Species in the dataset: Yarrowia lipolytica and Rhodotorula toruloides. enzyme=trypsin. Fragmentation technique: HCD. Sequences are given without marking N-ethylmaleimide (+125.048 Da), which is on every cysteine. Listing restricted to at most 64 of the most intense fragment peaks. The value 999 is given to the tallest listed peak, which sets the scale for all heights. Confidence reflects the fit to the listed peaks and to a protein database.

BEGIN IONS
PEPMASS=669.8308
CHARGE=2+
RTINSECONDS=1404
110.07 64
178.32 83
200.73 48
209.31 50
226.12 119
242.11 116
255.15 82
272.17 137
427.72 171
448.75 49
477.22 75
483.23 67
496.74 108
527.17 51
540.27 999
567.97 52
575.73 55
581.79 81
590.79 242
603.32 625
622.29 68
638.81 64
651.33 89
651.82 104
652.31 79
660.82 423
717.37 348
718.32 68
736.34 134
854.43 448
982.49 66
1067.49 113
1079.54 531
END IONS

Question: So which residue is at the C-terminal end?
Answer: R, that is, arginine.

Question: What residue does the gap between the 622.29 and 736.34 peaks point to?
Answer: With a residue mass of 114.04, asparagine (N) matches the gap of 114.05.

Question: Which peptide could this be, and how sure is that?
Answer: GTTPQHNPYAPR
Estimated confidence: very strong

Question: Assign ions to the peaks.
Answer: [(272.17, "y2"), (603.32, "y5"), (717.37, "y6"), (854.43, "y7"), (427.72, "y7 2+"), (982.49, "y8"), (1079.54, "y9"), (540.27, "y9 2+"), (590.79, "y10 2+"), (622.29, "b6"), (736.34, "b7"), (1067.49, "b10"), (255.15, "y2-NH3"), (483.23, "y8-NH3 2+"), (581.79, "y10-H2O 2+"), (242.11, "b3-H2O"), (718.32, "b7-H2O"), (660.82, "prec-H2O 2+"), (226.12, "internal PQ"), (477.22, "internal PQHN"), (110.07, "H immonium")]